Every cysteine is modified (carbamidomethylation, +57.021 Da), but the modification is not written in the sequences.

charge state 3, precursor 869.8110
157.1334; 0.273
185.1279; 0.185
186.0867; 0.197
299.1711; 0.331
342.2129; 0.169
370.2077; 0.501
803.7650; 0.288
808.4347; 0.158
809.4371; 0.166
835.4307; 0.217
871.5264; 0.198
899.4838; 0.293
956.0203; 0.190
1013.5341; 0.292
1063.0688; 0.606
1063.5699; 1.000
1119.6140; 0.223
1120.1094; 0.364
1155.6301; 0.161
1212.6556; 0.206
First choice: ALNAIVDLKGDNEDQNVGIALLRR - fairly confident
PTMs: none | Formula: C111H191N35O37 | Monoisotopic mass: 2606.4140 Da | Bond coverage: 8 of 23 | Order not fixed by the main ion series: A1-L2, G10-R24
Peak identities:
ion	m/z
y15²⁺	835.43
y16²⁺	899.48
y17²⁺	956.02
y18²⁺	1013.53
y19²⁺	1063.07
y20²⁺	1119.61
y22³⁺	808.43
b2	185.13
b3	299.17
b4	370.21
a2	157.13
a4	342.21
internal NA	186.09
y19²⁺ 13C	1063.57
y20²⁺ 13C	1120.11

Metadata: Metaproteomic analysis of biological traces recovered from historical garments to identify proteins from humans, microbes and other organisms. Thirteen textile samples were analysed. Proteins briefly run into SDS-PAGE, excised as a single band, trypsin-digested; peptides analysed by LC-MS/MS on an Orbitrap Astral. Proteolysis was carried out with trypsin. Tandem mass spectra were obtained on Orbitrap Astral.